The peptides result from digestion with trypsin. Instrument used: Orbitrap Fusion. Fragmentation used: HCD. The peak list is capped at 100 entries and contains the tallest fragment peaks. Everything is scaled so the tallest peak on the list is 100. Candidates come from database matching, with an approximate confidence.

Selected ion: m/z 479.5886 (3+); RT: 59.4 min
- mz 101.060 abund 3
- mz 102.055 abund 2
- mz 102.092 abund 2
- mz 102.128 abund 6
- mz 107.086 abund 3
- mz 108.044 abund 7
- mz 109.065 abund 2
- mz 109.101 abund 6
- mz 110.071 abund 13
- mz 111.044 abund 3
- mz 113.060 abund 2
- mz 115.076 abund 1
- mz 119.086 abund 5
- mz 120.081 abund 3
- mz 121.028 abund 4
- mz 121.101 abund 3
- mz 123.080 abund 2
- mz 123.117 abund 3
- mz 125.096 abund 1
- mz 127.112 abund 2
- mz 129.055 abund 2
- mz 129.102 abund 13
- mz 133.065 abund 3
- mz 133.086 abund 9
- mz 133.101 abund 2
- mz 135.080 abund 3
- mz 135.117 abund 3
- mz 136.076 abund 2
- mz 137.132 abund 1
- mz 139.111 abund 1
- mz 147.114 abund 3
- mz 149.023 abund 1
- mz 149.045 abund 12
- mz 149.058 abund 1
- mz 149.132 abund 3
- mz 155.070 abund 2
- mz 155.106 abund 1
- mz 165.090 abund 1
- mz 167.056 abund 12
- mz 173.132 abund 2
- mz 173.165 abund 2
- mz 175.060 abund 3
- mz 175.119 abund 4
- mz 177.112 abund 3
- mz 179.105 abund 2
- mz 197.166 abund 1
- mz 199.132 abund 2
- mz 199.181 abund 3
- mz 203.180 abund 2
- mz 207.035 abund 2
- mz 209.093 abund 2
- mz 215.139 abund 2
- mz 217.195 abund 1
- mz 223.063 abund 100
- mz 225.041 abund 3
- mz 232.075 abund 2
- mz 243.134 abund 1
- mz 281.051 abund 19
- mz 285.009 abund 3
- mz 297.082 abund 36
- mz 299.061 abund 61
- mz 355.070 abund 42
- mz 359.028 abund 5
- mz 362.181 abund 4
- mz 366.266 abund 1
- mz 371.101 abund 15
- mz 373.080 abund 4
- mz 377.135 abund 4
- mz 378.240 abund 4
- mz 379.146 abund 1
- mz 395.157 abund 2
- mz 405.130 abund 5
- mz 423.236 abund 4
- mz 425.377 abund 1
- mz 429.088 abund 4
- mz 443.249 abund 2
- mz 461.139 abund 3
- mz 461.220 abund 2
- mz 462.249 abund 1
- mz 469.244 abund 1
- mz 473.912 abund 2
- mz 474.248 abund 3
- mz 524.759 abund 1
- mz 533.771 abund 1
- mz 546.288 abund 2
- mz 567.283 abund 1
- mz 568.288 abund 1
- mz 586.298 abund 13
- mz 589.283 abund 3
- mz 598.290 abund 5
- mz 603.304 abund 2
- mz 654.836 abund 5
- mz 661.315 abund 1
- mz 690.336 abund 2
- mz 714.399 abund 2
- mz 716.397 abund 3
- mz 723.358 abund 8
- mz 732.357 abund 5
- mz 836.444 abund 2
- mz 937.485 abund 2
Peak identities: E immonium at 102.055 | H immonium at 110.071 | F immonium at 120.081 | Y immonium at 136.076 | y1 at 175.119 | b3-H2O++ at 177.112 | y5++ at 362.181 | y3 at 423.236 | y7++ at 469.244 | precursor-NH3+++ at 473.912 | precursor-NH3+++ iso1 at 474.248 | y8-H2O++ at 524.759 | y8++ at 533.771 | y4-H2O at 568.288 | y4 at 586.298 | y9-H2O++ at 589.283 | y9++ at 598.290 | y10++ at 654.836 | b6 at 714.399 | y5 at 723.358 | y6 at 836.444 | y7 at 937.485
Sequences that fit:
#1 KLEETLHYTFR (prob. 0.90)
Molecular formula: C66H101N17O19 | Monoisotopic mass: 1435.7460 Da | Mass error: -1.4 ppm | Share of listed intensity explained: 15% | Backbone bonds with an ion: 9 of 10 | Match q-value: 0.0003 | Order not fixed by the main ion series: T9-F10